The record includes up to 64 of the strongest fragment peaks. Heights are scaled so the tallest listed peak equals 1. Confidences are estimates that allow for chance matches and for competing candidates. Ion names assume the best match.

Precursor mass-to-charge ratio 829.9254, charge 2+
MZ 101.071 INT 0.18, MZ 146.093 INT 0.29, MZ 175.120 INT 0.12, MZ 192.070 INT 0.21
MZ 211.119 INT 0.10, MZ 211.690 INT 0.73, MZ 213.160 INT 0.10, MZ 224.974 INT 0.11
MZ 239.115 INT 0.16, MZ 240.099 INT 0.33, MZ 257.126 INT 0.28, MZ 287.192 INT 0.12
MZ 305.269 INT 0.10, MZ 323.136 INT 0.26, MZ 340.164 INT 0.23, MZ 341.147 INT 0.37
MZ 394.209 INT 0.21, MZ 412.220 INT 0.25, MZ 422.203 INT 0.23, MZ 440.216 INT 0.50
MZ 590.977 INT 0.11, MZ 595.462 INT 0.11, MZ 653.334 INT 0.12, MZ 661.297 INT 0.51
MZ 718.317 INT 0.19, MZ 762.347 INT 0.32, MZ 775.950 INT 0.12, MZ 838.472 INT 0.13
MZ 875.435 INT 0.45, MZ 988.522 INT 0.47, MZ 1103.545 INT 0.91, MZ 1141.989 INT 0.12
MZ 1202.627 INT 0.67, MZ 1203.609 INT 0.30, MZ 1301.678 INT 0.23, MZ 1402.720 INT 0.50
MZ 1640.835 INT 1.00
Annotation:
1103.55  y9
1202.63  y10
661.30  y5
1402.72  y12
440.22  b4-NH3
988.52  y8
875.44  y7
341.15  b3-NH3
240.10  b2-NH3
762.35  y6
257.13  b2
340.16  b3-H2O
1301.68  y11
101.07  a1
239.12  b2-H2O
653.33  b6-H2O
175.12  y1
First choice: QQTVVDLLTPEEMR 99%
Elemental formula: C70H119N19O25S
Monoisotopic mass: 1657.8345 Da
Precursor error: +1.0 ppm
Intensity explained: 57%
Cleavages seen: 9 of 13
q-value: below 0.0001
From protein: Uncharacterized RNA pseudouridine synthase YtzG (ytzG, O32068)
Organism: Bacillus subtilis
Order taken from the database: P10-M13

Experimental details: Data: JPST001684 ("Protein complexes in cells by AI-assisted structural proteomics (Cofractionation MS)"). The material is from Bacillus subtilis subsp. subtilis str. 168. Peptides were produced with trypsin as the protease. MS/MS acquired on Q Exactive.